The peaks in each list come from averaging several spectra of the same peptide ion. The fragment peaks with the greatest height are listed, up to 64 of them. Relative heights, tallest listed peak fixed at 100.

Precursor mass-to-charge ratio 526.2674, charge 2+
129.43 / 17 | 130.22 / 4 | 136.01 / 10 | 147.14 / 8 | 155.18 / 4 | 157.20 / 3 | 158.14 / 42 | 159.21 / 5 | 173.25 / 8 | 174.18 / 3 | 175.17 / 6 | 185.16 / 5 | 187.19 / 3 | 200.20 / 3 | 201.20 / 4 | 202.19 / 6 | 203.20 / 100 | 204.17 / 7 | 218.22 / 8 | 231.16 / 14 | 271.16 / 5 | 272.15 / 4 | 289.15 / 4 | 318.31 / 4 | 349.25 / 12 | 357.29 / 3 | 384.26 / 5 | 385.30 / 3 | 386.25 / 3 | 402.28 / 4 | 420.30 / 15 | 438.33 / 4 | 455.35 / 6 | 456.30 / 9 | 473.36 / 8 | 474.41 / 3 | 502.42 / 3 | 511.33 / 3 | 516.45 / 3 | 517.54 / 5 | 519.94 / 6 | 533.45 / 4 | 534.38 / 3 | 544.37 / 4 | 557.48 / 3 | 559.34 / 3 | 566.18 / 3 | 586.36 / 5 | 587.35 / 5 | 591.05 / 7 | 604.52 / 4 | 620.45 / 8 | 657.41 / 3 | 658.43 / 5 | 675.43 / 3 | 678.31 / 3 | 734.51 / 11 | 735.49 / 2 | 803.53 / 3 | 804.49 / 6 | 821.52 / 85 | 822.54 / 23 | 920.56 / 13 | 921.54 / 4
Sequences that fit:
1. MVSNSLAMAK | 99%
Modifications: none
Theoretical neutral mass: 1050.5202 Da
Intensity explained: 57%
Order taken from the database: none
Fragment annotation:
129.43 / 17 "n/a" | 130.22 / 4 "n/a" | 136.01 / 10 "n/a" | 147.14 / 8 "y1" | 155.18 / 4 "n/a" | 157.20 / 3 "n/a" | 158.14 / 42 "n/a" | 159.21 / 5 "n/a" | 173.25 / 8 "n/a" | 174.18 / 3 "n/a" | 175.17 / 6 "n/a" | 185.16 / 5 "n/a" | 187.19 / 3 "n/a" | 200.20 / 3 "y2-H2O" | 201.20 / 4 "y2-NH3" | 202.19 / 6 "n/a" | 203.20 / 100 "a2" | 204.17 / 7 "n/a" | 218.22 / 8 "y2" | 231.16 / 14 "b2" | 271.16 / 5 "n/a" | 272.15 / 4 "n/a" | 289.15 / 4 "n/a" | 318.31 / 4 "b3" | 349.25 / 12 "y3" | 357.29 / 3 "n/a" | 384.26 / 5 "n/a" | 385.30 / 3 "n/a" | 386.25 / 3 "n/a" | 402.28 / 4 "n/a" | 420.30 / 15 "y4" | 438.33 / 4 "n/a" | 455.35 / 6 "n/a" | 456.30 / 9 "n/a" | 473.36 / 8 "n/a" | 474.41 / 3 "n/a" | 502.42 / 3 "n/a" | 511.33 / 3 "n/a" | 516.45 / 3 "n/a" | 517.54 / 5 "n/a" | 519.94 / 6 "n/a" | 533.45 / 4 "y5" | 534.38 / 3 "n/a" | 544.37 / 4 "n/a" | 557.48 / 3 "n/a" | 559.34 / 3 "n/a" | 566.18 / 3 "n/a" | 586.36 / 5 "n/a" | 587.35 / 5 "n/a" | 591.05 / 7 "n/a" | 604.52 / 4 "n/a" | 620.45 / 8 "y6" | 657.41 / 3 "n/a" | 658.43 / 5 "n/a" | 675.43 / 3 "a7" | 678.31 / 3 "n/a" | 734.51 / 11 "y7" | 735.49 / 2 "y7 isotope" | 803.53 / 3 "y8-H2O" | 804.49 / 6 "y8-NH3" | 821.52 / 85 "y8" | 822.54 / 23 "y8 isotope" | 920.56 / 13 "y9" | 921.54 / 4 "y9 isotope"

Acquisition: The sample was taken from Zea mays. Peptide fragmentation: HCD. Expect fragment mass errors of up to 0.5 m/z.